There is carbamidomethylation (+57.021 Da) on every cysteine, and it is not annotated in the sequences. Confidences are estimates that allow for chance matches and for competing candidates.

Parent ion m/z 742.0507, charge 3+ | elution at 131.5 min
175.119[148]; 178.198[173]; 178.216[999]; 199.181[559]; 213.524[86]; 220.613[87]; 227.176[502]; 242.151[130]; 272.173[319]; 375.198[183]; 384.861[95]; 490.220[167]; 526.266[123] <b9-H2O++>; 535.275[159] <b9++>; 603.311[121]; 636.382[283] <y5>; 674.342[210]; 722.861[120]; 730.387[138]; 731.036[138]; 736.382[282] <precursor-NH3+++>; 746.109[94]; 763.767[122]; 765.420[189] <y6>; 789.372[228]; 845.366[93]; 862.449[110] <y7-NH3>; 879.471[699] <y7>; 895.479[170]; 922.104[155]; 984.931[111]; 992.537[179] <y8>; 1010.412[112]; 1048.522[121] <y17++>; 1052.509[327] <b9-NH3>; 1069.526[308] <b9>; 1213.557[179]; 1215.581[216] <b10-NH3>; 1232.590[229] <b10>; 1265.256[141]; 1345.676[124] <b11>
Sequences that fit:
  QNLERAIEDYINEFSVRK 90%
Elemental formula: C97H154N28O32
Calculated mass: 2223.1284 Da
Mass error: +0.8 ppm
Matched intensity: 38%
Protein: Complement component C9 (C9, F7GRY2)
Residues: 494-511
Organism: Macaca mulatta

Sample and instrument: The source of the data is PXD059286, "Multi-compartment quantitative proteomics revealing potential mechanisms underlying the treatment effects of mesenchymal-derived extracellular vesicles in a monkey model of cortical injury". Organism: Macaca mulatta. Recorded for this sample: material: depleted plasma; health: cortical injury of primary motor cortex; time: 14 days after injury (before second infusion). Protein cleavage by trypsin. For these measurements the instrument was Orbitrap Fusion Lumos and fragmentation was done by HCD.